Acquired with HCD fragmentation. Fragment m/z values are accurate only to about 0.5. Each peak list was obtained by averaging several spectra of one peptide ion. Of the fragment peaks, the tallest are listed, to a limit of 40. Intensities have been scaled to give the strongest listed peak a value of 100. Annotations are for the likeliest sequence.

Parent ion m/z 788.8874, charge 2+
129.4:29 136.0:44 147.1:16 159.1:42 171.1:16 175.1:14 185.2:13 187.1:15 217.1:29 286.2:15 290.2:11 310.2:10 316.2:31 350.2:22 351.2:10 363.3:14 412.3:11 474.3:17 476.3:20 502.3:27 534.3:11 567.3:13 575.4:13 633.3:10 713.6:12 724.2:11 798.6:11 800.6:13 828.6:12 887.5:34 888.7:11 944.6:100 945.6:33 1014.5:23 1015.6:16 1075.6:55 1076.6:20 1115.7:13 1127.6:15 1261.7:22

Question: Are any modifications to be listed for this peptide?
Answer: No modification to report.

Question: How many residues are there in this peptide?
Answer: Its length is 14 residues.

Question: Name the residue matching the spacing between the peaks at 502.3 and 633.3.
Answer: The residue mass of methionine (M) is 131.0, which matches the gap of 131.0.

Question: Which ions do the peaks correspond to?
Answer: {"147.1": "y(1) +K", "363.3": "y(3) +TD", "476.3": "y(4) +I", "575.4": "y(5) +V", "887.5": "y(8) +PSQ", "944.6": "y(9) +G", "1075.6": "y(10) +M", "1261.7": "y(11) +W", "217.1": "b(2) +TD", "316.2": "b(3) +V", "502.3": "b(4) +W", "633.3": "b(5) +M", "474.3": "a(4)", "159.1": "imm(W)", "888.7": "y(8) iso1", "945.6": "y(9) iso1", "1076.6": "y(10) iso1"}

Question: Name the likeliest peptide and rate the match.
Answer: TDVWMGPSQVITDK (prob. 0.99)

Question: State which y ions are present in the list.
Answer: y1, y3, y4, y5, y8, y9, y10 and y11.

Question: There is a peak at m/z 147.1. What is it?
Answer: The annotation at m/z 147.1 is y(1), which stands for the last residue (K), charge 1+.

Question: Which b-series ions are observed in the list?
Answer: b2, b3, b4 and b5.